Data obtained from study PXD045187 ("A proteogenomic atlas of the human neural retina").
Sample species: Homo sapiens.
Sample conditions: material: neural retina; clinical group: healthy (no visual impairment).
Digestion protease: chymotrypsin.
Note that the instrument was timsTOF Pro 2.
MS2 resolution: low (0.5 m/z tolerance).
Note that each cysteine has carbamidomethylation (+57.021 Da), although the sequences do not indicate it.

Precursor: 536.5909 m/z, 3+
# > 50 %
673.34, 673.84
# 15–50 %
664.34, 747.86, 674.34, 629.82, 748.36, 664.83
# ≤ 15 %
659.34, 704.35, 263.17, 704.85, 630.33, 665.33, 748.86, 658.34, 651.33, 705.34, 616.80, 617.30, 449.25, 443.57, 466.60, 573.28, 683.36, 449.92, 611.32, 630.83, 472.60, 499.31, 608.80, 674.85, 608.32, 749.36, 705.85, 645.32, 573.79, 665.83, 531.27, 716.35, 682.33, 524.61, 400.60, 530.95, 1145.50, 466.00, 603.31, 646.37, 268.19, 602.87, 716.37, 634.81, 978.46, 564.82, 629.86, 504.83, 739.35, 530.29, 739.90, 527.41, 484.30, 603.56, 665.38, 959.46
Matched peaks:
y2 +PF	263.17
y10	978.46
y12++ +DK	611.32
y14++ +AD	704.35
y15++ +S	747.86
b6	630.33
b13++	629.82
b14++ +S	673.34
b7-H2O	683.36
b14-H2O++	664.34
Peptide call: LSADDKASGRGAESPF
ID confidence: strong, 90%
Could also be: none
Molecular formula: C67H106N20O26; Mass error: -4.9 ppm; Explained intensity: 43%; Bonds covered: 6 of 15; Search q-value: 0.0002; From protein: Microtubule-associated protein 1B (MAP1B, P46821); Protein positions: 1414-1429; Measured neutral mass: 1606.751 Da